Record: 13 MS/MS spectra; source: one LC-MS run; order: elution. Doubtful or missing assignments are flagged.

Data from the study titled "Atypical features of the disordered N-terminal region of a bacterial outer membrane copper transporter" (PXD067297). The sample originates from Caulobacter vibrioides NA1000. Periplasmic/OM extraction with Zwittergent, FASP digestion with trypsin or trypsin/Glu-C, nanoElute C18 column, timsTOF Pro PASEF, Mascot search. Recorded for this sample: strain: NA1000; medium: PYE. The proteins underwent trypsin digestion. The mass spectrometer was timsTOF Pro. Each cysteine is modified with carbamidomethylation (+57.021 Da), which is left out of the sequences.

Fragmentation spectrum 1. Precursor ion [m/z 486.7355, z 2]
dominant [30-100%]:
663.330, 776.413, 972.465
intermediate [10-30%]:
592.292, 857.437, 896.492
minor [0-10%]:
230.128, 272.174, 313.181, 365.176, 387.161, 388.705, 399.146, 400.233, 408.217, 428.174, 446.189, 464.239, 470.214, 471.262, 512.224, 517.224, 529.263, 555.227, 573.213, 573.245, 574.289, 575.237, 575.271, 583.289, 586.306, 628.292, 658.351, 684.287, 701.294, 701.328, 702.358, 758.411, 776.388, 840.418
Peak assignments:
- y2, 272.174
- b3, 387.161
- y3, 400.233
- b4-H2O, 555.227
- b4, 573.245
- y4, 586.306
- b5, 701.294
- y5, 701.328
- y6-NH3, 840.418
- y6, 857.437
- precursor, 972.465
Candidate: DRDWQPR 98%
Theoretical neutral mass: 971.4573 Da
Explained intensity: 49%
Bond coverage: 5 of 6
Neutral mass: 971.456 Da

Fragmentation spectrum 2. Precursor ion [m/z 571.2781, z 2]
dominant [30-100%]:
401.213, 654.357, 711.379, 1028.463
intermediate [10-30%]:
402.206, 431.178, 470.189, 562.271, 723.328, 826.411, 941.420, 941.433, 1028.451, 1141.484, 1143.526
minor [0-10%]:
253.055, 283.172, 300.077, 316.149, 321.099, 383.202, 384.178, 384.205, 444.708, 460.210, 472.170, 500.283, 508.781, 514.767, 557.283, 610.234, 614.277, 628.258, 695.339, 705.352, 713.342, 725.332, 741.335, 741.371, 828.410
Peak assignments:
- b3, 316.149
- y3-H2O, 383.202
- y3, 401.213
- b4, 431.178
- b5-H2O, 470.189
- y4, 500.283
- precursor-H2O++, 562.271
- y6, 654.357
- y7, 711.379
- a8, 713.342
- b8-H2O, 723.328
- b8, 741.335
- y8, 826.411
- y9, 941.433
- y10, 1028.463
Candidate: LSDDGPGVPER 99%
Theoretical neutral mass: 1140.5411 Da
Explained intensity: 67%
Bond coverage: 7 of 10
Neutral mass: 1140.542 Da

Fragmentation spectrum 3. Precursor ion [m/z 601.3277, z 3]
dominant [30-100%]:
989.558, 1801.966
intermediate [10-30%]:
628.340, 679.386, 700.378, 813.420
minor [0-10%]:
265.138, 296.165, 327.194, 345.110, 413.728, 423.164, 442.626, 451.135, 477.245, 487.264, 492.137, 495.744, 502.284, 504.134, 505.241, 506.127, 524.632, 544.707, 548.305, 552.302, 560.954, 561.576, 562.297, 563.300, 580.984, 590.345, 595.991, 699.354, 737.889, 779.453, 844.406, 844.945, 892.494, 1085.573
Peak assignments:
- b5++, 265.138
- y5-NH3++, 296.165
- y10++, 552.302
- b11++, 562.297
- y5-H2O, 590.345
- b6, 628.340
- y6, 679.386
- b8, 813.420
- y8, 892.494
- y9, 989.558
- y10-H2O, 1085.573
- precursor, 1801.966
Candidate: TRSPSVANPNVAFRTGK 90%
Theoretical neutral mass: 1800.9595 Da
Explained intensity: 66%
Bond coverage: 6 of 16
Neutral mass: 1800.961 Da

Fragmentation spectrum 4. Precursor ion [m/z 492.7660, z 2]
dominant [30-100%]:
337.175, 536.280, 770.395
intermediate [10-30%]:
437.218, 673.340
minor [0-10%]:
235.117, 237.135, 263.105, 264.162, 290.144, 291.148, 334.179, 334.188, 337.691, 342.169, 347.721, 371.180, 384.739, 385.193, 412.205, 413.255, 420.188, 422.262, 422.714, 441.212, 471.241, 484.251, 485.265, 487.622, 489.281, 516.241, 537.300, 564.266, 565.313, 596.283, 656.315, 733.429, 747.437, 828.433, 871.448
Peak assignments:
- PH internal, 235.117
- HV internal, 237.135
- FD internal, 263.105
- y2, 290.144
- PHV internal, 334.188
- y5++, 337.175
- y3-NH3, 420.188
- y3, 437.218
- precursor-NH3++, 484.251
- y4, 536.280
- PHVFD internal, 596.283
- y5-NH3, 656.315
- y5, 673.340
- y6, 770.395
- y7, 871.448
Candidate: ITPHVFDR 99%
Theoretical neutral mass: 983.5189 Da
Explained intensity: 80%
Bond coverage: 6 of 7
Neutral mass: 983.517 Da

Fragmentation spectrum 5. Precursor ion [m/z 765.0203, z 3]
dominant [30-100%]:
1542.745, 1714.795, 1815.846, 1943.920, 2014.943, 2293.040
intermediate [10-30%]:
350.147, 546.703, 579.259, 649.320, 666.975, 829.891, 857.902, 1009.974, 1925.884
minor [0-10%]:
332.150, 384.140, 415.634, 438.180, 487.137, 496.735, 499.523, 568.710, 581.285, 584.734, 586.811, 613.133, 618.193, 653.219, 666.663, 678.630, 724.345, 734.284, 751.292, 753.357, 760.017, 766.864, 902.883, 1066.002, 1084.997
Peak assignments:
- b5, 579.259
- b7-NH3, 734.284
- y17++, 857.902
- b18-H2O++, 902.883
- y15, 1542.745
- y17, 1714.795
- y18, 1815.846
- y19-H2O, 1925.884
- y19, 1943.920
- y20, 2014.943
- precursor, 2293.040
Candidate: FMAQTGDPTNTGEGGSDRPNLK 60%
Neutral mass: 2292.039 Da

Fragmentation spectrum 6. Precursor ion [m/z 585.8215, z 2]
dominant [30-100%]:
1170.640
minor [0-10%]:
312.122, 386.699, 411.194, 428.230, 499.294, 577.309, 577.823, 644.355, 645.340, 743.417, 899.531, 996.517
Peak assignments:
- b4-NH3, 411.194
- b4, 428.230
- precursor-NH3++, 577.309
- y5, 644.355
- y6, 743.417
- y7, 899.531
- b9, 996.517
- precursor, 1170.640
Candidate: VGDRVPMQIR 90%
Theoretical neutral mass: 1169.6339 Da
Explained intensity: 95%
Bond coverage: 4 of 9
Neutral mass: 1169.628 Da

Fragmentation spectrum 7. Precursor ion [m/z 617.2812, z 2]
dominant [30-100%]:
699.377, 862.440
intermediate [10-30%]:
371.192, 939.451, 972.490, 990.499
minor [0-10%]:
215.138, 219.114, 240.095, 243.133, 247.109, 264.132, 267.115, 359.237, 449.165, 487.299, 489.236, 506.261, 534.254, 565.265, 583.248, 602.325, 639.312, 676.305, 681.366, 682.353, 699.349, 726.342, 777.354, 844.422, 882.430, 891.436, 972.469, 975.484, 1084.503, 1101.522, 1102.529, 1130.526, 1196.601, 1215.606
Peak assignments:
- a2, 267.115
- y5, 639.312
- y6, 726.342
- y8, 882.430
- y9, 939.451
Candidate: YMGGVSSDVYR 90%
Theoretical neutral mass: 1232.5496 Da
Explained intensity: 10%
Bond coverage: 4 of 10
Neutral mass: 1232.548 Da
Probably mixed in: LEQYPDQLAR (2+), giving b2 243.133, y3 359.237, b3 371.192, y4 487.299, b4 534.254, y5 602.325, y6 699.377, y7 862.440, y8 990.499

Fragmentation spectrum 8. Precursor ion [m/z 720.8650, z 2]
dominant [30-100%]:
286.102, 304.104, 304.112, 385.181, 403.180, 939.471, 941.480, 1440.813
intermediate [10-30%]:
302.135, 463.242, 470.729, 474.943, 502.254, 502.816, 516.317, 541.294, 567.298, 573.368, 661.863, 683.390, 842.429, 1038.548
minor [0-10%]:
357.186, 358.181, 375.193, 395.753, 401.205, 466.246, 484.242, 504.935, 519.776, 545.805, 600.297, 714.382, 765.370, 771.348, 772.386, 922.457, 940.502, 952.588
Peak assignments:
- b3-H2O, 286.102
- b3, 304.112
- b4, 403.180
- y4-NH3, 463.242
- b5-H2O, 484.242
- b5, 502.254
- y10++, 519.776
- y5, 567.298
- y6, 714.382
- y8, 842.429
- y9-NH3, 922.457
- y9, 939.471
- y10, 1038.548
Candidate: SDTVVPAGFSPHAR 90%
Theoretical neutral mass: 1439.7157 Da
Explained intensity: 42%
Bond coverage: 6 of 13
Neutral mass: 1439.715 Da

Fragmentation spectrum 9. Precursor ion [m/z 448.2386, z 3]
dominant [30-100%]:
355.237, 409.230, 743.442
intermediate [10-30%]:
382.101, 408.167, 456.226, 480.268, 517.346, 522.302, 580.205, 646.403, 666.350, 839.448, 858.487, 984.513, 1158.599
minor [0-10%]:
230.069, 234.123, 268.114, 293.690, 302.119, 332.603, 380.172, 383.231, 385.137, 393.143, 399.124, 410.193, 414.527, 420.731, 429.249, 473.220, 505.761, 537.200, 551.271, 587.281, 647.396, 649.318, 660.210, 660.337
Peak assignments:
- y7-NH3++, 420.731
- y7++, 429.249
- y4, 517.346
- y6, 743.442
- y9, 1158.599
Candidate: ALWDNPETLKR 90%
Theoretical neutral mass: 1341.7041 Da
Explained intensity: 26%
Bond coverage: 4 of 10
Neutral mass: 1341.694 Da

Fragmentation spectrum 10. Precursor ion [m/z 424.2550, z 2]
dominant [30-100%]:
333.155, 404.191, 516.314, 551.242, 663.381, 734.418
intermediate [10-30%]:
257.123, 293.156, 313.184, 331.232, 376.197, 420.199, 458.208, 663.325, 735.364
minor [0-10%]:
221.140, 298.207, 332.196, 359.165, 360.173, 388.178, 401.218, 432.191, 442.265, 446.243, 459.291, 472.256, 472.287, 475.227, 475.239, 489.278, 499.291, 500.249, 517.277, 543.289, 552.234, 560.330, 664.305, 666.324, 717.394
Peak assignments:
- GQA internal, 257.123
- QAL internal, 313.184
- y3, 331.232
- b3, 332.196
- FGQ internal, 333.155
- AFGQ internal, 404.191
- y4-NH3, 442.265
- y4, 459.291
- a5, 489.278
- y5-NH3, 499.291
- b5-NH3, 500.249
- y5, 516.314
- b5, 517.277
- y6, 663.381
- y7-NH3, 717.394
- y7, 734.418
Candidate: LAFGQALK 99%
Theoretical neutral mass: 846.4963 Da
Explained intensity: 66%
Bond coverage: 5 of 7
Neutral mass: 846.495 Da

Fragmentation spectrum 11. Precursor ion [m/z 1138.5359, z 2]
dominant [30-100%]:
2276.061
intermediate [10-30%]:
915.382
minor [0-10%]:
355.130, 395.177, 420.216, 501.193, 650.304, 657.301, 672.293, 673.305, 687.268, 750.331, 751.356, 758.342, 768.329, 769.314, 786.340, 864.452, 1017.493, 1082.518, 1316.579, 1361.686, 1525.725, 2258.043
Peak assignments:
- b4-NH3, 355.130
- y4, 420.216
- b5, 501.193
- y6, 650.304
- b6, 687.268
- y7, 751.356
- a7, 758.342
- b7-H2O, 768.329
- b7-NH3, 769.314
- b7, 786.340
- y8, 864.452
- b8, 915.382
- y13, 1361.686
- b14, 1525.725
- precursor, 2276.061
Candidate: NEAGEWVEPSDVVITTEGSTR 90%
Theoretical neutral mass: 2275.0604 Da
Explained intensity: 91%
Bond coverage: 8 of 20
Neutral mass: 2275.057 Da

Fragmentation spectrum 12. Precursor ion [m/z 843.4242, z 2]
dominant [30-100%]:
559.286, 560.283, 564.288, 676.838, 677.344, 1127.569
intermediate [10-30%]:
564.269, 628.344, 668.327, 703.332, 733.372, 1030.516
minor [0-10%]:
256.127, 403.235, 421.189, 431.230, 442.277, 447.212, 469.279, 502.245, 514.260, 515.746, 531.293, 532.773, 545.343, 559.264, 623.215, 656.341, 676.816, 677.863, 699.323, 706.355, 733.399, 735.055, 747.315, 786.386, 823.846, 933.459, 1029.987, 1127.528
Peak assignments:
- a4, 403.235
- b4, 431.230
- a5, 531.293
- b5, 559.286
- y9++, 564.288
- a6, 628.344
- b6, 656.341
- y11-NH3++, 668.327
- y11++, 676.838
- y11++ 13C, 677.344
- y7, 933.459
- y8, 1030.516
- y9, 1127.569
Candidate: YGLPQPPIGCEWIR 90%
Theoretical neutral mass: 1684.8395 Da
Explained intensity: 63%
Bond coverage: 5 of 13
Neutral mass: 1684.834 Da

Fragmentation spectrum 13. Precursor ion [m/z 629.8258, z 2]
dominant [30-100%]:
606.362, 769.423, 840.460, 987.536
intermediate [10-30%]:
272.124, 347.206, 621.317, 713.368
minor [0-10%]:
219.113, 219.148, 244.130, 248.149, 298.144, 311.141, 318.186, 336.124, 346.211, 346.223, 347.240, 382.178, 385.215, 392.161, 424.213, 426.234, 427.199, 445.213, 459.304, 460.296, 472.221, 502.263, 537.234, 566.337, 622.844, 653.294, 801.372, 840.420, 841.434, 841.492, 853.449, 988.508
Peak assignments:
- FA internal, 219.113
- a3, 244.130
- b3, 272.124
- YF internal, 311.141
- y4, 346.211
- FAY internal, 382.178
- y7++, 385.215
- b5-H2O, 472.221
- y6, 606.362
- precursor-NH3++, 621.317
- b6, 653.294
- y7, 769.423
- y8, 840.460
- y9, 987.536
Candidate: GDVFAYFIAGAK 90%
Theoretical neutral mass: 1257.6394 Da
Explained intensity: 72%
Bond coverage: 5 of 11
Neutral mass: 1257.637 Da